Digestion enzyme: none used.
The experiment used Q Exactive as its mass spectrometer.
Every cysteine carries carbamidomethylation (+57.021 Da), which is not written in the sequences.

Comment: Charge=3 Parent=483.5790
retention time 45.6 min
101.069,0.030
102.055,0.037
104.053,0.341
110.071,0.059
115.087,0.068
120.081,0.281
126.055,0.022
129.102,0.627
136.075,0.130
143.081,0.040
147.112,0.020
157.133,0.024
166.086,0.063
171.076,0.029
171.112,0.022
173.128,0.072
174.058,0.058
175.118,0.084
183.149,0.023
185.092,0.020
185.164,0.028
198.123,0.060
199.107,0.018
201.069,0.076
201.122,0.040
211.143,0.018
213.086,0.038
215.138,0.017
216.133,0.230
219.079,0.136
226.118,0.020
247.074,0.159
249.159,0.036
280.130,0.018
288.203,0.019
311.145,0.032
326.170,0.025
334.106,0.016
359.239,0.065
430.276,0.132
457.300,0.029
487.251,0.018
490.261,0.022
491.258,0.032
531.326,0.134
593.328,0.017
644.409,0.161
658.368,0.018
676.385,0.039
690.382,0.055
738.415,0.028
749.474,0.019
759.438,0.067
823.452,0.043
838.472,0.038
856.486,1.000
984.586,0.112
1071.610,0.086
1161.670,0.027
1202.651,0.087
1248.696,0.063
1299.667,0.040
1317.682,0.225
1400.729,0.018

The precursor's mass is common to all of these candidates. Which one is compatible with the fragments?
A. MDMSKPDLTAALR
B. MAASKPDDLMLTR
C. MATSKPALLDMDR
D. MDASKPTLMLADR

Answer A: MDMSKPDLTAALR.

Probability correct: 99%
Peak identities: y(1) at 175.118 | y(2) at 288.203 | y(3) at 359.239 | y(4) at 430.276 | y(5) at 531.326 | y(6) at 644.409 | y(7) at 759.438 | y(8) at 856.486 | y(9) at 984.586 | y(10) at 1071.610 | y(11) at 1202.651 | y(12) at 1317.682 | b(2) at 247.074 | y(8)-H2O at 838.472 | y(12)-H2O at 1299.667 | a(2) at 219.079 | AA-CO internal at 115.087 | AA internal at 143.081 | PD-CO internal at 185.092 | SK-H2O internal at 198.123 | PD internal at 213.086 | LT internal at 215.138 | SK internal at 216.133 | PDL internal at 326.170 | DMS internal at 334.106 | Imm-M at 104.053